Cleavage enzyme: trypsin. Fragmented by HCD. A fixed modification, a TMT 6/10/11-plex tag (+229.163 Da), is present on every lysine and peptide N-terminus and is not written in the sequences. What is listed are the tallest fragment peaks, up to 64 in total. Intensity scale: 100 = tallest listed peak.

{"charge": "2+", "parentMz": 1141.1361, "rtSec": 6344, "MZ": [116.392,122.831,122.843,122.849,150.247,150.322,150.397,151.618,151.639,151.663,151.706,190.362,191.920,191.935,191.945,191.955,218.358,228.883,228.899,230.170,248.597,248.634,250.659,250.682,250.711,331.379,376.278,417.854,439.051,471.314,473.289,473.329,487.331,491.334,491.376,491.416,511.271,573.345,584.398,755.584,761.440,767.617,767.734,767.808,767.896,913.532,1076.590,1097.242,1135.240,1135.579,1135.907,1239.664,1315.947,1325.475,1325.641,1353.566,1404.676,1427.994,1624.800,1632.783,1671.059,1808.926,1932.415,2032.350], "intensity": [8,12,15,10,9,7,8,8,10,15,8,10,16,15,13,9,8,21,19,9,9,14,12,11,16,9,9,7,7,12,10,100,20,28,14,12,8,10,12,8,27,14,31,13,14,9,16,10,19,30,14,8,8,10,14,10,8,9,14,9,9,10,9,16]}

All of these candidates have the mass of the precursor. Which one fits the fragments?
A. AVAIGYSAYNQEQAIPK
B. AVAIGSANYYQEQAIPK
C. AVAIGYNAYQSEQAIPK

Candidate B, AVAIGSANYYQEQAIPK.

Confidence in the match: high, 99%
Marked peaks:
mz,ion
230.170,cleaved tag
376.278,y1
471.314,b3
473.329,y2
584.398,b4
913.532,b8
1076.590,b9
1239.664,b10
1624.800,b13
1808.926,b15